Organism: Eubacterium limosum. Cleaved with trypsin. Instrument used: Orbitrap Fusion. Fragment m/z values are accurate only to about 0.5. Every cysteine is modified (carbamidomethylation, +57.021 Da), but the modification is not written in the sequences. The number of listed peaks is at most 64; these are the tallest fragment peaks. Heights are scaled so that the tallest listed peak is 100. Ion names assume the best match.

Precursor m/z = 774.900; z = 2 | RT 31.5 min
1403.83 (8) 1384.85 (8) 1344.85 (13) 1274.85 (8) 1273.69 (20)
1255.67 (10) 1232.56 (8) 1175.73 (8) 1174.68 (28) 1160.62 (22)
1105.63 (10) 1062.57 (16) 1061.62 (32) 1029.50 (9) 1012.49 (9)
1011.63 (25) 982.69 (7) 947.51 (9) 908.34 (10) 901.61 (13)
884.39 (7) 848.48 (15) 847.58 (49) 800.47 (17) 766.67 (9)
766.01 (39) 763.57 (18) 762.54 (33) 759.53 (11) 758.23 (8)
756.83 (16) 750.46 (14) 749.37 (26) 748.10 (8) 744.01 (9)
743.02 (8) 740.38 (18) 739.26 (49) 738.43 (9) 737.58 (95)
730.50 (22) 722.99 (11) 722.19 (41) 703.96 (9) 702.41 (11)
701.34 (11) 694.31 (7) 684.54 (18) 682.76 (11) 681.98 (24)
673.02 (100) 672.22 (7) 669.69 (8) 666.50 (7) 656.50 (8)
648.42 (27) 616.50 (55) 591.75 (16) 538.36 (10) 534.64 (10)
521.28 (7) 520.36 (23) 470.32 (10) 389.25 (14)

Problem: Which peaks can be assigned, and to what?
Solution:
y3 389.25
b5-H2O 470.32
y4 520.36
y4 M+1 521.28
y5 648.42
y12-H2O(2+) 673.02
y12(2+) 681.98
y6-NH3 759.53
parent-H2O(2+) 766.01
y7 847.58
y7 M+1 848.48
b9-NH3 884.39
b9 901.61
b10-H2O 1011.63
b10-H2O M+1 1012.49
b10 1029.50
y9 1061.62
y9 M+1 1062.57
b11 1160.62
y10 1174.68
y10 M+1 1175.73
b12-H2O 1255.67
b12 1273.69
b12 M+1 1274.85
b13-H2O 1384.85

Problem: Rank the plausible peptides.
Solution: SVTSLDVAQQMLEK 0.99